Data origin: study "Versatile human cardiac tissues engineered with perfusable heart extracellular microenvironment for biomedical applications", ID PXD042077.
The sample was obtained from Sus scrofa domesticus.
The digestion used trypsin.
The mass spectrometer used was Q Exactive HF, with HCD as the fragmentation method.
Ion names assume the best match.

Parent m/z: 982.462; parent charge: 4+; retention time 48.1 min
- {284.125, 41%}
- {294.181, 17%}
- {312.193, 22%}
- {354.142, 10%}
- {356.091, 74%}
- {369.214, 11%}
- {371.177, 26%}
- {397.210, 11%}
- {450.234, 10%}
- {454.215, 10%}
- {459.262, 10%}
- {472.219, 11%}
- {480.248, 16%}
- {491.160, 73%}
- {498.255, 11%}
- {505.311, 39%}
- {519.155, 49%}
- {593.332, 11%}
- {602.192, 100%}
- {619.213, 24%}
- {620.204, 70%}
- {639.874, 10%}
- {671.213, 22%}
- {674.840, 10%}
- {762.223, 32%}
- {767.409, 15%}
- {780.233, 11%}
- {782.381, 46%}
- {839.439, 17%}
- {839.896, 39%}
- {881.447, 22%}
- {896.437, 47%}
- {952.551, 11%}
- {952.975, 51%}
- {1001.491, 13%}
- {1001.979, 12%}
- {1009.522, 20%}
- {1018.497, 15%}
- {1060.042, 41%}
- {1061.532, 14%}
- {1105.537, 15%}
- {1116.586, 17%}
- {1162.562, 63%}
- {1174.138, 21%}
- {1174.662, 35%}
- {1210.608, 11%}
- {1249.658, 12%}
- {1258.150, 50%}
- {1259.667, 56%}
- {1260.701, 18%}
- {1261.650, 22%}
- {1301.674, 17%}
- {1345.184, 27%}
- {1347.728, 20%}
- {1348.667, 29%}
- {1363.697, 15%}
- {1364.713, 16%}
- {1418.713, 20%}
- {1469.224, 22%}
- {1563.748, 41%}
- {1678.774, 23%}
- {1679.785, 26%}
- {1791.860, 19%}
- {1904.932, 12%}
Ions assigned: none made
Proposed peptides: unknown
Neutral mass: 3925.819 Da